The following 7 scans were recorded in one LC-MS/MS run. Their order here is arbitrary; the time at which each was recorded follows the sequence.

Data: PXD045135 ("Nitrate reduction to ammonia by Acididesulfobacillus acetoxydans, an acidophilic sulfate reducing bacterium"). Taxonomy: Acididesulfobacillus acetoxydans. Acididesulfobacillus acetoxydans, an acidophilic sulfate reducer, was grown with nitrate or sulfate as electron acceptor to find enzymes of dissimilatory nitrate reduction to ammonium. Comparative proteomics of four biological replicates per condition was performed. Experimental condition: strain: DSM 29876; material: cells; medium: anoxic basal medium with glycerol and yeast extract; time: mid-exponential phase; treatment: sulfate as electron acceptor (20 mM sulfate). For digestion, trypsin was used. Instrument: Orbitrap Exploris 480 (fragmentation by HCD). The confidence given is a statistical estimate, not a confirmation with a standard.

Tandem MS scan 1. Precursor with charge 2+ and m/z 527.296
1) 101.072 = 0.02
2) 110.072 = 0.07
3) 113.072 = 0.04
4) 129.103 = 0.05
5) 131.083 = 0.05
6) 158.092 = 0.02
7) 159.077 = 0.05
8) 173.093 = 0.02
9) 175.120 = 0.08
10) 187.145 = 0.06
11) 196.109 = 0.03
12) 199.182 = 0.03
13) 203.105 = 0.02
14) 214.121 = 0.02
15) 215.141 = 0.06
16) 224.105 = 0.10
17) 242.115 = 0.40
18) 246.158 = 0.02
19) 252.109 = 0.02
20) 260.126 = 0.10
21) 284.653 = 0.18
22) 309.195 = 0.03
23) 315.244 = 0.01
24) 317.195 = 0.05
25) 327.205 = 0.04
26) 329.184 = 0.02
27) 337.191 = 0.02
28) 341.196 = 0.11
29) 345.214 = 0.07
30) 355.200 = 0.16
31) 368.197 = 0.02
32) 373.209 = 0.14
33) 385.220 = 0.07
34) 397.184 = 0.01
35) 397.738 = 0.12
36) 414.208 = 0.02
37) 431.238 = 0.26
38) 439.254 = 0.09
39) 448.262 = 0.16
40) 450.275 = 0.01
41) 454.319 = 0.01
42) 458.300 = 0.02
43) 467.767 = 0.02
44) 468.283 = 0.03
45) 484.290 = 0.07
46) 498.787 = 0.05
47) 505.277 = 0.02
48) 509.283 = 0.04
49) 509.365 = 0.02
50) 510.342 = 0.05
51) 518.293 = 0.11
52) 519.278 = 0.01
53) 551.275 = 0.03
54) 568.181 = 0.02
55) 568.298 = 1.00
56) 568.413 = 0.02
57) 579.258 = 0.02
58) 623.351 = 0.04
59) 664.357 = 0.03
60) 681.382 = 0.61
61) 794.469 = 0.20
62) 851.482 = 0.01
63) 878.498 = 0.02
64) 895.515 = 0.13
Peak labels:
175.120 → y1
246.158 → y2
317.195 → y3
431.238 → y4
568.298 → y5
284.653 → y5++
681.382 → y6
341.196 → y6++
794.469 → y7
397.738 → y7++
895.515 → y8
448.262 → y8++
498.787 → y9++
159.077 → b2
260.126 → b3
373.209 → b4
623.351 → b6
158.092 → y1-NH3
414.208 → y4-NH3
551.275 → y5-NH3
664.357 → y6-NH3
878.498 → y8-NH3
439.254 → y8-H2O++
242.115 → b3-H2O
355.200 → b4-H2O
468.283 → b5-H2O
131.083 → a2
345.214 → a4
518.293 → prec-H2O++
187.145 → int(TL-CO)
203.105 → int(TT)
215.141 → int(TL)
252.109 → int(HN)
110.072 → imm. H
Candidate peptides:
* GTTLIHNAAR, 99%
RT (min): 7.5

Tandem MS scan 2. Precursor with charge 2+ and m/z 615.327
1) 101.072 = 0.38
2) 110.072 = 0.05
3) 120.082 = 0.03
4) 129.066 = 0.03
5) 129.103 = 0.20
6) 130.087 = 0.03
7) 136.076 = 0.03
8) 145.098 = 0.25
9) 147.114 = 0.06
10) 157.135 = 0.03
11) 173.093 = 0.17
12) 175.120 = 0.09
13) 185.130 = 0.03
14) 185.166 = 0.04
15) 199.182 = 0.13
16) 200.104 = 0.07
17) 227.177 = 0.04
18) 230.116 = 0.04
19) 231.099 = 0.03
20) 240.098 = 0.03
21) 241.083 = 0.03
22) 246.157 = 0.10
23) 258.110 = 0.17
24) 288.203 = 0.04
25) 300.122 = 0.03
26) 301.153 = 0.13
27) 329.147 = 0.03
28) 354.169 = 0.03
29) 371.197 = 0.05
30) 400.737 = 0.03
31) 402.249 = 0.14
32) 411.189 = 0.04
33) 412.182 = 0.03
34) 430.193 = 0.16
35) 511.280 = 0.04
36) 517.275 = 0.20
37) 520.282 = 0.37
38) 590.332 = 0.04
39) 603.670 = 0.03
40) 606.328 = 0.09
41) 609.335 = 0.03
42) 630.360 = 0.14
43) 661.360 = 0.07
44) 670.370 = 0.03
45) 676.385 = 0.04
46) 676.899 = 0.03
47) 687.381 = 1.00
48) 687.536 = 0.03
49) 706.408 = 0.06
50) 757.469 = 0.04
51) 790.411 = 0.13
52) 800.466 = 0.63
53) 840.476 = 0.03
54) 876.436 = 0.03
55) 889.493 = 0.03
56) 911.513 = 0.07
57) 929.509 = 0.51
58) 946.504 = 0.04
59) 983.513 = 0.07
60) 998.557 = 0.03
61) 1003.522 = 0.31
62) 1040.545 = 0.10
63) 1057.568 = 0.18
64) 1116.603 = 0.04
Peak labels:
175.120 → y1
288.203 → y2
402.249 → y3
517.275 → y4
630.360 → y5
687.381 → y6
800.466 → y7
400.737 → y7++
929.509 → y8
1057.568 → y9
173.093 → b2
301.153 → b3
430.193 → b4
1040.545 → y9-NH3
520.282 → y9-H2O++
412.182 → b4-H2O
145.098 → a2
606.328 → prec-H2O++
200.104 → int(AQ)
230.116 → int(QE-CO)
240.098 → int(QE-H2O)
258.110 → int(QE)
329.147 → int(AQE)
371.197 → int(QEL)
101.072 → imm. Q
Candidate peptides:
* TAQELGLDNIR, 90%
RT (min): 21.4

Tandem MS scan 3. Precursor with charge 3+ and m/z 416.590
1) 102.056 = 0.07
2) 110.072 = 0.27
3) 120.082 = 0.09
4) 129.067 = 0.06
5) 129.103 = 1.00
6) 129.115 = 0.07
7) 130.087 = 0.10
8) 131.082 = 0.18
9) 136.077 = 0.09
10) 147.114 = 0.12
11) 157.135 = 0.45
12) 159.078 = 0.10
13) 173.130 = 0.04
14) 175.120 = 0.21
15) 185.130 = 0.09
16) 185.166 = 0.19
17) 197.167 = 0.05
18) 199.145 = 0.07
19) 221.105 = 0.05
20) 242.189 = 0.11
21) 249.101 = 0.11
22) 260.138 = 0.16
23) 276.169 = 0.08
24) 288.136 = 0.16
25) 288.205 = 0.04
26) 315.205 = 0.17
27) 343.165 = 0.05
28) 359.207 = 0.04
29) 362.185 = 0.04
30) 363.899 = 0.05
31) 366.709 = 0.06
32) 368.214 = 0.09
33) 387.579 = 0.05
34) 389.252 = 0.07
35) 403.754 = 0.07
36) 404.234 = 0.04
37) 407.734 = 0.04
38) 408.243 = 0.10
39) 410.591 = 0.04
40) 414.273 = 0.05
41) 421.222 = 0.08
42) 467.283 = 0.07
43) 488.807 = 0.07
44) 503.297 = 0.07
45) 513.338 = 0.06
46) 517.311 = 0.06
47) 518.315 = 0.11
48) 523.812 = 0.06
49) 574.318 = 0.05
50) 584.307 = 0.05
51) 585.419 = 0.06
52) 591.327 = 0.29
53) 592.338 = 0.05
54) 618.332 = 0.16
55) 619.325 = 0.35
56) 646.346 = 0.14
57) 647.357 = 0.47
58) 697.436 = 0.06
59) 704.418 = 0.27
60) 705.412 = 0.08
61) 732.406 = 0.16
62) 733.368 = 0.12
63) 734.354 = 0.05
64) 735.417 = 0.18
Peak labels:
147.114 → y1
315.205 → y3
414.273 → y4
276.169 → y5++
735.417 → y7
368.214 → y7++
488.807 → y9++
363.899 → y10+++
387.579 → y11+++
159.078 → b2
513.338 → b5
697.436 → b7
467.283 → b9++
129.103 → y1-H2O
130.087 → y1-NH3
359.207 → y7-H2O++
131.082 → a2
410.591 → prec-H2O+++
421.222 → int(PSHV)
110.072 → imm. H
Candidate peptides:
* SALKLPSHVPAK, 99%
RT (min): 11.4

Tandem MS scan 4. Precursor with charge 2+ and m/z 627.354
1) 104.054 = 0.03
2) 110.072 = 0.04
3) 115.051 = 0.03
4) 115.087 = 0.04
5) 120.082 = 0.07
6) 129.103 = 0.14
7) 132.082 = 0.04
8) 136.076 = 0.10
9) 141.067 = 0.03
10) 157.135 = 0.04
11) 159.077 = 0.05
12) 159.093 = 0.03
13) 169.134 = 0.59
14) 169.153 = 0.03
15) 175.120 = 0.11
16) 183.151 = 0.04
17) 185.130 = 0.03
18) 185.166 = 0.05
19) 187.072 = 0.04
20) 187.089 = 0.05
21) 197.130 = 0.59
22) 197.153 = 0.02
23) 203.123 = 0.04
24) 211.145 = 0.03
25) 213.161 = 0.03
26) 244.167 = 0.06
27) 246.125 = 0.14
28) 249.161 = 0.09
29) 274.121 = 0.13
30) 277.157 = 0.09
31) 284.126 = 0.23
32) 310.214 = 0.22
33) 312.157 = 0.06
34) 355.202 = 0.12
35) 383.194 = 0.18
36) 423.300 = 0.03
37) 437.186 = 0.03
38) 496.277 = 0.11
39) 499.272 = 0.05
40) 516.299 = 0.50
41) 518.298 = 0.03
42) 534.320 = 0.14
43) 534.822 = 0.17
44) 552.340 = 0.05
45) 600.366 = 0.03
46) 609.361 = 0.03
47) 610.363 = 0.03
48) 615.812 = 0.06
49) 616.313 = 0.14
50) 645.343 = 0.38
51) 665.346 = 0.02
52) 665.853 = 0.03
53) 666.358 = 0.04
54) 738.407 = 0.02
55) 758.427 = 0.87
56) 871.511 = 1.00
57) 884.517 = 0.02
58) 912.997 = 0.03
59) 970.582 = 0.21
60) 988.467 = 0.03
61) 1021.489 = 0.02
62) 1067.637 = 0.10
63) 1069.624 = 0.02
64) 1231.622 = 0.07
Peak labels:
175.120 → y1
516.299 → y4
645.343 → y5
758.427 → y6
871.511 → y7
970.582 → y8
1067.637 → y9
534.320 → y9++
187.072 → b2
284.126 → b3
383.194 → b4
496.277 → b5
609.361 → b6
738.407 → b7
499.272 → y4-NH3
159.077 → a2
355.202 → a4
169.134 → int(PV-CO)
183.151 → int(PI-CO)
185.166 → int(VI-CO)
197.130 → int(PV)
211.145 → int(PI)
213.161 → int(VI)
310.214 → int(PVI)
312.157 → int(DPV)
423.300 → int(PVIL)
552.340 → int(PVILE)
104.054 → imm. M
534.822 → y9++ isotope
Candidate peptides:
* ADPVILEPIMR, 99%
RT (min): 29.7

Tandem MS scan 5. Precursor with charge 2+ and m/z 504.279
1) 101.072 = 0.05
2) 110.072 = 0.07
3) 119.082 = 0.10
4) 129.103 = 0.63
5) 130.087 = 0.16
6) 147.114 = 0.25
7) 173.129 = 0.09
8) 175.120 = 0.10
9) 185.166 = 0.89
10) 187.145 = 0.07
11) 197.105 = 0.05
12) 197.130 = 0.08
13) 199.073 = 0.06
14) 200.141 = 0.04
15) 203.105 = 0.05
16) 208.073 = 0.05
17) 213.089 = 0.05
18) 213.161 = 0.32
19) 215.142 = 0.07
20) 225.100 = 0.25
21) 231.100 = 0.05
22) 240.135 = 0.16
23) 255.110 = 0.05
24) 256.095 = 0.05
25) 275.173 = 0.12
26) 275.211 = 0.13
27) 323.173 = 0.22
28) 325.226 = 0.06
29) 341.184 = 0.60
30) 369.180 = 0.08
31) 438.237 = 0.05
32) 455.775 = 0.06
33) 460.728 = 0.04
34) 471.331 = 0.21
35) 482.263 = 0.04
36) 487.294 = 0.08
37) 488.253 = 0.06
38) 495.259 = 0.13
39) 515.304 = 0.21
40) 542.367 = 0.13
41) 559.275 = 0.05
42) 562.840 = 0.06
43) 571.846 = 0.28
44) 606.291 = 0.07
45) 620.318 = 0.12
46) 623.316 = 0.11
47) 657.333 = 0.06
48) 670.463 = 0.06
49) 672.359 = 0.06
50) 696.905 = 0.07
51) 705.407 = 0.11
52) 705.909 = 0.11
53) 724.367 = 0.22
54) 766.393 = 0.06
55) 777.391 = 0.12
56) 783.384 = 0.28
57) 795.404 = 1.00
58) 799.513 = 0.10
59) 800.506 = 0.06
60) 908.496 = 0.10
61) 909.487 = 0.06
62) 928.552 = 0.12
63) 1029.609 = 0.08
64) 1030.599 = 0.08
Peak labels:
147.114 → y1
275.173 → y3
438.237 → y4
495.259 → y5
623.316 → y6
724.367 → y7
795.404 → y8
908.496 → y9
213.161 → b2
129.103 → y1-H2O
130.087 → y1-NH3
200.141 → y2-H2O
606.291 → y6-NH3
777.391 → y8-H2O
185.166 → a2
101.072 → imm. Q
Candidate peptides:
* VIATQGYGAK, 90%
RT (min): 9.5

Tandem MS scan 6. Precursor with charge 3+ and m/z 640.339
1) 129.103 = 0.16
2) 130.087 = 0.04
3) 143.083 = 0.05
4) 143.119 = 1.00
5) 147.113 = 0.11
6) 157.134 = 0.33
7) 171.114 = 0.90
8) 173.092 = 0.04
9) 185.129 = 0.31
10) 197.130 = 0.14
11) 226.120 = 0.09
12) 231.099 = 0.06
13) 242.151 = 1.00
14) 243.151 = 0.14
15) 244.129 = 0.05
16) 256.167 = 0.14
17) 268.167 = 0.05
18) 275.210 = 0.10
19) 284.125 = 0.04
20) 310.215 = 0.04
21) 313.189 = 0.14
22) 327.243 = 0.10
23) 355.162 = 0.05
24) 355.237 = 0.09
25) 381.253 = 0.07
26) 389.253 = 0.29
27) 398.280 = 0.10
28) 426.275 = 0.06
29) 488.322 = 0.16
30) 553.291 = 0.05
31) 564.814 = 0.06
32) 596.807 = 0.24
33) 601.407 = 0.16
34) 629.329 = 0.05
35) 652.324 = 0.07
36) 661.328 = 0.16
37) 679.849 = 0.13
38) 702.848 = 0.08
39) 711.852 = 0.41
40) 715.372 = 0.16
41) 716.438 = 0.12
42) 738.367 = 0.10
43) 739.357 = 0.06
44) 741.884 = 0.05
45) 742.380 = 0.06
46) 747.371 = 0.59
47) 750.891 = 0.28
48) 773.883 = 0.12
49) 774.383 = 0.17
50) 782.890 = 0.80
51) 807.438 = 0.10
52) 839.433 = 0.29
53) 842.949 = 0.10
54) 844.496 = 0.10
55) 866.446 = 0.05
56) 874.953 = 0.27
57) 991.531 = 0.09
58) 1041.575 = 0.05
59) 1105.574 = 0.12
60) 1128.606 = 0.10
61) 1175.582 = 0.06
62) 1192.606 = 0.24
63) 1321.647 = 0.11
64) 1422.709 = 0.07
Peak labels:
147.113 → y1
275.210 → y2
389.253 → y3
488.322 → y4
601.407 → y5
716.438 → y6
844.496 → y7
991.531 → y8
1105.574 → y9
553.291 → y9++
1192.606 → y10
596.807 → y10++
1321.647 → y11
661.328 → y11++
1422.709 → y12
711.852 → y12++
747.371 → y13++
782.890 → y14++
839.433 → y15++
874.953 → y16++
171.114 → b2
242.151 → b3
355.237 → b4
426.275 → b5
129.103 → y1-H2O
130.087 → y1-NH3
1041.575 → y9-CH4SO
1128.606 → y10-CH4SO
1175.582 → y10-NH3
629.329 → y11-CH4SO++
652.324 → y11-H2O++
679.849 → y12-CH4SO++
702.848 → y12-H2O++
715.372 → y13-CH4SO++
738.367 → y13-H2O++
750.891 → y14-CH4SO++
773.883 → y14-H2O++
774.383 → y14-NH3++
807.438 → y15-CH4SO++
842.949 → y16-CH4SO++
866.446 → y16-NH3++
143.119 → a2
327.243 → a4
398.280 → a5
143.083 → int(AA)
157.134 → int(LA-CO)
173.092 → int(AT)
185.129 → int(LA)
226.120 → int(AAT-H2O)
231.099 → int(TE)
244.129 → int(AAT)
256.167 → int(ALA)
Candidate peptides:
* GLALAATESNM(ox)QDLVNKK, 99%
RT (min): 17.7

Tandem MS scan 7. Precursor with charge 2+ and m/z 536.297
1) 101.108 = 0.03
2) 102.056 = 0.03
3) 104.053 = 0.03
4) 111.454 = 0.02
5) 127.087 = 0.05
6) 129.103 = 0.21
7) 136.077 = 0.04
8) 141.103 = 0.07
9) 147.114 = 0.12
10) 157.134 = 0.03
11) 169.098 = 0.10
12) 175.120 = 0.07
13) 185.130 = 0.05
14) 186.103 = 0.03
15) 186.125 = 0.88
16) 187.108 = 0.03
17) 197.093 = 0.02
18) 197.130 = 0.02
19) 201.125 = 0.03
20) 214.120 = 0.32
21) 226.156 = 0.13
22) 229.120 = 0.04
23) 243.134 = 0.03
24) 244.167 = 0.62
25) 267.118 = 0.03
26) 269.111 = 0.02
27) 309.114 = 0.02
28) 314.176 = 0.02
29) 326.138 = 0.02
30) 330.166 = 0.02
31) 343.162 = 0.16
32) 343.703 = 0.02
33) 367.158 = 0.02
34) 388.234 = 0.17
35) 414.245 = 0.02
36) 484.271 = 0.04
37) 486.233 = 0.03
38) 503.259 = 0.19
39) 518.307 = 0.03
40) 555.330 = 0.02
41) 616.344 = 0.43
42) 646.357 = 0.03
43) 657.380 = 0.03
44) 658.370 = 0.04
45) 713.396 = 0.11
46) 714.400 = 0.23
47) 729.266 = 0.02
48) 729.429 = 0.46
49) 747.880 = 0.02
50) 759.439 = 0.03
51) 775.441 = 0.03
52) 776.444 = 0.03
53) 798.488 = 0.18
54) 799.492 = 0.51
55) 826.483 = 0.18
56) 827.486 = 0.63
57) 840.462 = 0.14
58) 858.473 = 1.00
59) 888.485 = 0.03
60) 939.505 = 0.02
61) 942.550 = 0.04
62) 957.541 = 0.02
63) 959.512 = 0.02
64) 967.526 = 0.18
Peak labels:
175.120 → y1
388.234 → y3
503.259 → y4
616.344 → y5
729.429 → y6
858.473 → y7
957.541 → y8
214.120 → b2
343.162 → b3
486.233 → y4-NH3
840.462 → y7-H2O
197.093 → b2-NH3
326.138 → b3-NH3
186.125 → a2
201.125 → int(VE-CO)
229.120 → int(VE)
243.134 → int(EI)
102.056 → imm. E
Candidate peptides:
* NVEIIDNVR, 99%
RT (min): 19.4